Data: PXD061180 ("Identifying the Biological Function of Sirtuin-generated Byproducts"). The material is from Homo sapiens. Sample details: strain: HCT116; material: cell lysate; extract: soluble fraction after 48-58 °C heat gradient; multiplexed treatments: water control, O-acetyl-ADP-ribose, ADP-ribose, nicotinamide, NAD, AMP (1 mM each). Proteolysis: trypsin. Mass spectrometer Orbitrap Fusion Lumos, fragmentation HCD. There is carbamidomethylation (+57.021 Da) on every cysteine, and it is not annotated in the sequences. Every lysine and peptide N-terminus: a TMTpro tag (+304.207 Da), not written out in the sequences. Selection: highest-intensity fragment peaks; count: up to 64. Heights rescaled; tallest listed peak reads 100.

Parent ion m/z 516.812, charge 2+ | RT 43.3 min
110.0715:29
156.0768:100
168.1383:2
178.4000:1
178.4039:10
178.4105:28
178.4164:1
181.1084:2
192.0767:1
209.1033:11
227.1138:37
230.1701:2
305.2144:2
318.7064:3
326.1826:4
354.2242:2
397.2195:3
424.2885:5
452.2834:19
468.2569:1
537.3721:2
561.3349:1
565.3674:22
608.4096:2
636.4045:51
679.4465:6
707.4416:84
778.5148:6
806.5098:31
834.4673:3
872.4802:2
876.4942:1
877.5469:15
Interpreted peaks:
immonium H	110.07
y1	156.08
y2-H2O	209.10
y2	227.11
intact tag	305.21
y3	326.18
y4	397.22
a1	424.29
b1	452.28
y5	468.26
a2	537.37
b2	565.37
a3	608.41
b3	636.40
a4	679.45
b4	707.44
a5	778.51
b5	806.51
b6	877.55
Putative peptide: FLAAVAH, 99%
Modified residues: only the fixed ones
Elemental formula: C43[13C]7H78N10[15N]2O11
Share of listed intensity explained: 88%
Cleavages seen: 6 of 6
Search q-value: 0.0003
Source protein: Helicase MOV-10 (MOV10, Q9HCE1)
Order not fixed by the main ion series: none